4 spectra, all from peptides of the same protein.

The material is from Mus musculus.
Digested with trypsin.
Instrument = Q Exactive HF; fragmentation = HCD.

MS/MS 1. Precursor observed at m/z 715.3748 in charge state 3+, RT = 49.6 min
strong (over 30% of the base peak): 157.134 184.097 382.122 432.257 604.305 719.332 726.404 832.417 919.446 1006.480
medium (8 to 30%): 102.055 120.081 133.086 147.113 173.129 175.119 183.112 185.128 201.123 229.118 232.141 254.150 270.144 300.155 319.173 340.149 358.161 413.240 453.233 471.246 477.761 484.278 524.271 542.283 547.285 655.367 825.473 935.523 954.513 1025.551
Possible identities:
  AIEK(succ)LAVEALSSLDGDLSGR | almost certain
Peak assignments: 102.055 -> imm(E); 157.134 -> a2; 173.129 -> internal-LS-CO; 175.119 -> y1; 183.112 -> internal-LS-H2O; 185.128 -> b2; 201.123 -> internal-LS; 229.118 -> internal-VE; 232.141 -> y2; 300.155 -> internal-AVE; 319.173 -> y3; 340.149 -> internal-EK(succ)-H2O; 358.161 -> internal-EK(succ); 413.240 -> b7++; 432.257 -> y4; 453.233 -> internal-IEK(succ)-H2O; 471.246 -> internal-IEK(succ); 477.761 -> b8++; 524.271 -> b4-H2O; 542.283 -> b4; 547.285 -> y5; 604.305 -> y6; 655.367 -> b5; 719.332 -> y7; 726.404 -> b6; 825.473 -> b7; 832.417 -> y8; 919.446 -> y9; 954.513 -> b8; 1006.480 -> y10; 1025.551 -> b9

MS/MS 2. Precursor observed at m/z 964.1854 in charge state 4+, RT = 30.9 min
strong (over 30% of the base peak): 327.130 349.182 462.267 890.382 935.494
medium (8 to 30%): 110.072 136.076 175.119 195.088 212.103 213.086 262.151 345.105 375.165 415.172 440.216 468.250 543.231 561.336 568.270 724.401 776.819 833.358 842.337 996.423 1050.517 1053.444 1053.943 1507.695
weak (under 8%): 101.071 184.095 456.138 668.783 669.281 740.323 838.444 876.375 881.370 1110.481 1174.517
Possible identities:
  HGGYQPSDEHK(succ)TDLNPDNLQGGDDLDPNYVLSSR | almost certain
Peak assignments: 101.071 -> imm(Q); 110.072 -> imm(H); 136.076 -> imm(Y); 175.119 -> y1; 195.088 -> b2; 212.103 -> internal-NP; 213.086 -> internal-PD; 262.151 -> y2; 327.130 -> internal-NPD; 345.105 -> internal-GGDD; 349.182 -> y3; 375.165 -> internal-PNY; 415.172 -> b4; 440.216 -> internal-DLNP; 462.267 -> y4; 468.250 -> y8++; 543.231 -> b5; 561.336 -> y5; 568.270 -> internal-PDNLQ; 668.783 -> b11++; 669.281 -> b11++ iso1; 724.401 -> y6; 740.323 -> b19+++; 776.819 -> b13++; 833.358 -> b14++; 838.444 -> y7; 842.337 -> b8; 881.370 -> b15-H2O++; 890.382 -> b15++; 935.494 -> y8; 996.423 -> b17++; 1050.517 -> y9; 1053.444 -> b18++; 1053.943 -> b18++ iso1; 1507.695 -> y14

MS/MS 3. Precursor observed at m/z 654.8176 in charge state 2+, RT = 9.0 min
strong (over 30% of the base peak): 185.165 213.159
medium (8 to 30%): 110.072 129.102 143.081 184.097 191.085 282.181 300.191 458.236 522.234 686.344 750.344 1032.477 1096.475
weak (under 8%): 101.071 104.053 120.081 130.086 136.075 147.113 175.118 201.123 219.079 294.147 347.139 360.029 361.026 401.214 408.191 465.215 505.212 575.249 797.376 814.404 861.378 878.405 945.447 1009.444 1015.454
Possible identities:
  VISMQK(succ)GGNM(ox)K | almost certain
Peak assignments: 101.071 -> imm(Q); 104.053 -> imm(M); 129.102 -> y1-H2O; 130.086 -> y1-NH3; 147.113 -> y1; 185.165 -> a2; 191.085 -> internal-SM-CO; 201.123 -> internal-IS; 213.159 -> b2; 219.079 -> internal-SM; 282.181 -> b3-H2O; 294.147 -> y2; 300.191 -> b3; 347.139 -> internal-SMQ; 401.214 -> y4-CH4SO; 408.191 -> y3; 458.236 -> y5-CH4SO; 465.215 -> y4; 505.212 -> y5-NH3; 522.234 -> y5; 575.249 -> internal-SMQK(succ); 686.344 -> y6-CH4SO; 750.344 -> y6; 814.404 -> y7-CH4SO; 861.378 -> y7-NH3; 878.405 -> y7; 945.447 -> y8-CH4SO; 1009.444 -> y8; 1032.477 -> y9-CH4SO; 1096.475 -> y9

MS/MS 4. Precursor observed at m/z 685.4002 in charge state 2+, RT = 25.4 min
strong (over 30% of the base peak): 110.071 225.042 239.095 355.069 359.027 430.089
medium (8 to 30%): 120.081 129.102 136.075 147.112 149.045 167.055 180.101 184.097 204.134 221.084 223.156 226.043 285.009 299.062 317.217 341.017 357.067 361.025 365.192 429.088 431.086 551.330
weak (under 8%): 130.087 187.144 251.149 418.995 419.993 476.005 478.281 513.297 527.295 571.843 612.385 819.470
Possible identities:
  AGVHIK(succ)LPHLGK | almost certain
Peak assignments: 110.071 -> imm(H); 129.102 -> y1-H2O; 130.087 -> y1-NH3; 147.112 -> y1; 204.134 -> y2; 317.217 -> y3; 365.192 -> b4; 478.281 -> b5; 527.295 -> b9++; 551.330 -> y5; 571.843 -> y9++; 819.470 -> b7

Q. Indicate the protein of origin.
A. Creatine kinase B-type (Ckb, Q04447).

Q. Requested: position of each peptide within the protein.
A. HGGYQPSDEHKTDLNPDNLQGGDDLDPNYVLSSR (97-130), AIEKLAVEALSSLDGDLSGR (153-172), VISMQKGGNMK (237-247), AGVHIKLPHLGK (293-304).

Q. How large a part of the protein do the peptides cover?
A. Covered residues: 77/381 (20%).